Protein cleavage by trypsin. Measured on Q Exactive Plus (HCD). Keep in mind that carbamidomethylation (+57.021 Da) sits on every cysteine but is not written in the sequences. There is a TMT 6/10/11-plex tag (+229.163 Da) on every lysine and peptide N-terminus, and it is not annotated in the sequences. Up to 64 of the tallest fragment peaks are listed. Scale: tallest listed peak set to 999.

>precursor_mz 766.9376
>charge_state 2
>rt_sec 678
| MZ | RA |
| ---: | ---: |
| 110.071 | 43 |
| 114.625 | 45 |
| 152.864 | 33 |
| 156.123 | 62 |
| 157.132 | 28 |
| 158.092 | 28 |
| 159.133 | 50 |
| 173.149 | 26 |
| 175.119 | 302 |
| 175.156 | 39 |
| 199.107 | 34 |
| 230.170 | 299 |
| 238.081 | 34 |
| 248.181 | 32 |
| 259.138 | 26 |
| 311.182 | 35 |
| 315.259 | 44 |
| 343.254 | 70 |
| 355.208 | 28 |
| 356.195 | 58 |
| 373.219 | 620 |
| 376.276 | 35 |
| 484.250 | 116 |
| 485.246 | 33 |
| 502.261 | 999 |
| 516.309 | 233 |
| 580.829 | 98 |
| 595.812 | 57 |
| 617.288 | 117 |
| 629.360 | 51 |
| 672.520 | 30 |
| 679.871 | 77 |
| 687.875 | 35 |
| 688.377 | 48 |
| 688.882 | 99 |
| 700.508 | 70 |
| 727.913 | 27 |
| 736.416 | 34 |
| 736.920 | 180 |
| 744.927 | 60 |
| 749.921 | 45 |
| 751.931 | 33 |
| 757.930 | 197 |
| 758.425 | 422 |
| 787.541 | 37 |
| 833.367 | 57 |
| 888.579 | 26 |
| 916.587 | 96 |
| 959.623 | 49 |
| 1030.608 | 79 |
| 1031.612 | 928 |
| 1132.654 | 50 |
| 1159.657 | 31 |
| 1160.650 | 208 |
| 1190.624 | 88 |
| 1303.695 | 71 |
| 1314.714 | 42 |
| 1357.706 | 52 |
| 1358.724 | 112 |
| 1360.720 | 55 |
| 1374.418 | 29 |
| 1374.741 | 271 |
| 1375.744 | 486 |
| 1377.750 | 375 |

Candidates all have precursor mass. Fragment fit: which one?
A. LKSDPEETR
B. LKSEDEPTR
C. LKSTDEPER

Candidate B. Match counts for b and y ions: 9 for A, 17 for B and 10 for C.

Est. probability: 0.99
Assigned peaks: 175.119 is y1, 373.219 is y3, 502.261 is y4, 617.288 is y5, 833.367 is y7, 1190.624 is y8, 595.812 is y8 2+, 343.254 is b1, 700.508 is b2, 787.541 is b3, 916.587 is b4, 1031.612 is b5, 516.309 is b5 2+, 1160.650 is b6, 580.829 is b6 2+, 629.360 is b7 2+, 679.871 is b8 2+, 158.092 is y1-NH3, 259.138 is y2-NH3, 355.208 is y3-H2O, 356.195 is y3-NH3, 484.250 is y4-H2O, 315.259 is a1, 672.520 is a2, 1132.654 is a6, 757.930 is p-H2O 2+, 758.425 is p-NH3 2+, 199.107 is int. PT, 230.170 is tag ion